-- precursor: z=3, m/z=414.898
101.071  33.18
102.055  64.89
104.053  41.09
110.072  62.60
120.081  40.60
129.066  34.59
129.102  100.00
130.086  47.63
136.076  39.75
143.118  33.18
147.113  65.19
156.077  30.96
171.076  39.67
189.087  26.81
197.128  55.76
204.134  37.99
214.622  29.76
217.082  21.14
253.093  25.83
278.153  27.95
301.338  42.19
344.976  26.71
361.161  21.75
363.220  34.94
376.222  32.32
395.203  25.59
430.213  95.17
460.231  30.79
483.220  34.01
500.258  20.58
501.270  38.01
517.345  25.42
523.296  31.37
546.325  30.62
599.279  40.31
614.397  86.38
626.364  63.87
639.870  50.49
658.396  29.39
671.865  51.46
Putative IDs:
* QLSGDQPTIRK | 0.90
PTMs: none
Molecular formula: C52H91N17O18
Calculated mass: 1241.6728 Da
Share of listed intensity explained: 28%
Bonds covered: 4 of 10
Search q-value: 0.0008
Protein: Calcineurin B homologous protein 3 (Tesc, Q9JKL5)
Observed mass: 1241.672 Da
What each peak is: y1 147.113 | y4 517.345 | y5 614.397 | y9++ 501.270 | y1-H2O 129.102 | y1-NH3 130.086 | y6-NH3++ 363.220 | b5-H2O 483.220 | a1 101.071

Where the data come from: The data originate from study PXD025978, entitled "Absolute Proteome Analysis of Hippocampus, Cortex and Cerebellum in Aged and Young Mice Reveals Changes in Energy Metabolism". Organism: Mus musculus. The sample: strain: C57BL/10J; extract: SDS lysate, MED FASP LysC and trypsin digest. The digestion used trypsin. Acquisition: HCD on Q Exactive HF.